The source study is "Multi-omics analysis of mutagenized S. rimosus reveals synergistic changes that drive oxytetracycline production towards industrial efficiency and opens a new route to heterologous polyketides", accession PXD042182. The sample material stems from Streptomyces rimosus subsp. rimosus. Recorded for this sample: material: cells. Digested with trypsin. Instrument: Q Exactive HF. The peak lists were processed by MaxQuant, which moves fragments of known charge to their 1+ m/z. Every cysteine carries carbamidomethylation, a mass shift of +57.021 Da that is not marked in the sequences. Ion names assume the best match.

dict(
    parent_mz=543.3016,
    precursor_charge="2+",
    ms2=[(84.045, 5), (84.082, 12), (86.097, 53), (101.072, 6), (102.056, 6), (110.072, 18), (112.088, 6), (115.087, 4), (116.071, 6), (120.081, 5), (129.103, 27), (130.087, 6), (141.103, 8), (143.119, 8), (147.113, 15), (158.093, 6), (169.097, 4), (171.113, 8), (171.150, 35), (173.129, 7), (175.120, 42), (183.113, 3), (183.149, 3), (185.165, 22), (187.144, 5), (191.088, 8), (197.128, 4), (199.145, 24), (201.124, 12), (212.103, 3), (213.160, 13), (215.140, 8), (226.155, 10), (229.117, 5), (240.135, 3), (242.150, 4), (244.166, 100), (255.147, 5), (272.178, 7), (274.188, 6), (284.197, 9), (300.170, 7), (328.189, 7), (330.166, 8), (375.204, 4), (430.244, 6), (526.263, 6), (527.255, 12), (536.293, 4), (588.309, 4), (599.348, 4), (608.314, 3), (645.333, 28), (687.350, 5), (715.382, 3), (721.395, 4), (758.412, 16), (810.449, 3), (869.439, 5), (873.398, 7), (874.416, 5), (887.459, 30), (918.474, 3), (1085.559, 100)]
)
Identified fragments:
175.120  y1+ +R
274.188  y2+ +V
588.309  y5+ +GQE
645.333  y6+ +G
758.412  y7+ +L
887.459  y8+ +E
199.145  b2+ +VV
328.189  b3+ +E
158.093  y1-NH3+
171.150  a2+
84.045  E-H2O immonium
86.097  L/I immonium
101.072  Q immonium
102.056  E immonium
112.088  R-NH3 immonium
Matches:
#1 VVELGGQEVR (99%)
Formula: C46H80N14O16; Monoisotopic mass: 1084.5877 Da; Precursor mass error: +0.9 ppm; Explained intensity: 34%; Order not fixed by the main ion series: G6-E8